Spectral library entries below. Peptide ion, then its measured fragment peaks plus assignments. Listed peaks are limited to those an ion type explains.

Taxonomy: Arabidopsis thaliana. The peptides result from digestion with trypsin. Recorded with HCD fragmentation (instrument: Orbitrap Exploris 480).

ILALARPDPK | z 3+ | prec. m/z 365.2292
129.103 281 y1-H2O
130.087 112 y1-NH3
147.113 308 y1
157.134 109 int LA-CO
185.129 78 int LA
199.181 377 a2
226.156 178 y2-H2O
227.140 23 y2-NH3
227.176 114 b2
244.166 999 y2
298.214 22 b3
369.189 12 int RPD
412.268 45 int ALAR
440.226 79 int ARPD
490.799 19 y9++
683.385 52 y6
796.469 44 y7
867.503 36 y8
Confidence: high, 99%

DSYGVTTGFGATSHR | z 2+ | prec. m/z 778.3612
136.076 405 Y immonium
175.072 26 a2
175.119 100 y1
203.067 49 b2
221.093 53 int YG
258.145 33 int GVT
308.125 33 int SYG
312.178 35 y2
348.120 132 b3-H2O
366.130 64 b3
399.211 42 y3
405.141 62 b4-H2O
423.152 390 b4
467.230 34 y9++
494.225 70 a5
500.258 66 y4
504.208 31 b5-H2O
517.755 56 y10++
522.220 58 b5
571.296 44 y5
595.800 33 y12++
623.266 27 b6
628.317 240 y6
677.333 33 y13++
775.386 147 y7
832.407 471 y8
933.455 441 y9
1016.493 49 y10-H2O
1017.481 48 y10-NH3
1034.503 999 y10
1133.571 116 y11
1190.593 278 y12
Confidence: high, 99%